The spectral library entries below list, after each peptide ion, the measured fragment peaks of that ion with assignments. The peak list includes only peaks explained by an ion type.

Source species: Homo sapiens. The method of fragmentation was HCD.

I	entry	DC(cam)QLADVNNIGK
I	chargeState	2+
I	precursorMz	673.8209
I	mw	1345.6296
       m/z     Height assignment
   101.071        683      imm Q
   129.102        187     y1-H2O
   130.086         61     y1-NH3
   147.113        129         y1
   187.107         85     y2-NH3
   204.134        511         y2
   214.119         55 internal-VN
   214.155        119 internal-QL-CO
   215.102         61 internal-DV
   229.093        181 internal-NN
   242.150         83 internal-QL
   248.070        318         a2
   276.065        894         b2
   289.097        123 internal-C(cam)Q
   317.218        230         y3
   328.162         71 internal-VNN
   342.177         68 internal-NNI
   386.114         90     b3-H2O
   399.198         53 internal-NNIG
   400.181         54 internal-ADVN
   404.123        634         b3
   414.234         57     y4-NH3
   431.261        211         y4
   443.188        131 internal-DVNN
   517.206        163         b4
   527.286        125 y10-H2O 2+
   528.276        142     y5-NH3
   545.303        345         y5
   644.371        247         y6
   759.399        512         y7
   813.408         93     y8-NH3
   830.437       1000         y8
   943.519        530         y9
  1054.552        173    y10-NH3
  1071.578        132        y10
Posterior probability: 0.99

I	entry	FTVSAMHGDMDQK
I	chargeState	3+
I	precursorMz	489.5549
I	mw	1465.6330
       m/z     Height assignment
   110.072         92      imm H
   120.081       1000      imm F
   129.103        325     y1-H2O
   130.087         62     y1-NH3
   147.113         93         y1
   173.129        196 internal-TV-CO
   183.113         39 internal-TV-H2O
   201.124         61 internal-TV
   219.081         33 internal-DM-CO
   221.129        403         a2
   231.114        131     b2-H2O
   247.075         47 internal-DM
   249.124        159         b2
   257.162        179     y2-H2O
   258.145        368     y2-NH3
   269.108         38 internal-MH
   275.172        198         y2
   310.115         34 internal-HGD
   330.184         27     b3-H2O
   390.200         26         y3
   415.679        150      y7 2+
   427.177         53 internal-SAMH
   481.199         54      y8 2+
   516.717         70      y9 2+
   521.242         75         y4
   551.725         28 y10-NH3 2+
   560.234        275     y10 2+
   609.769        171     y11 2+
   636.268         28         y5
   660.293         91     y12 2+
   693.290        235         y6
   830.349        215         y7
   944.364        161     y8-NH3
   961.395         71         y8
  1032.434         32         y9
  1119.460        102        y10
Posterior probability: 0.99

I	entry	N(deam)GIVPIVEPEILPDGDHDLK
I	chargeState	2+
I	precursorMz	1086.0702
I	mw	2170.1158
       m/z     Height assignment
   173.056         43         b2
   183.150        608 internal-PI-CO
   185.165         47 internal-IV-CO
   197.129         44 internal-VP
   211.145        729 internal-PI
   213.161         38 internal-IV
   227.104        119 internal-EP
   229.119         81 internal-VE
   253.095         43 internal-DH
   258.146        451         a3
   260.198         64         y2
   286.141        891         b3
   310.214        471 internal-IVP
   340.188        154 internal-PEI
   357.215        290     y3-H2O
   375.227         45         y3
   383.194         70 internal-LPDG
   385.210        236         b4
   425.143         53 internal-DGDH
   439.257        532 internal-PIVE
   453.273        132 internal-PEIL
   454.268         62         a5
   482.264        150         b5
   512.285        262         y4
   522.195         52 internal-PDGDH
   595.347         85         b6
   637.225        193 internal-PDGDHD
   665.355         99 internal-PIVEPE
   666.320         40     y6-H2O
   674.844         86     y12 2+
   684.335        383         y6
   694.415         49         b7
   823.462         44         b8
   878.407        118     y8-H2O
   893.969         44     y16 2+
   896.416       1000         y8
   991.489         62     y9-H2O
  1009.500        297         y9
  1122.584        141        y10
  1330.670         98    y12-H2O
  1348.680        852        y12
  1459.714        122    y13-H2O
  1477.724        133        y13
  1576.790        128        y14
  1786.932        173        y16
Posterior probability: 0.99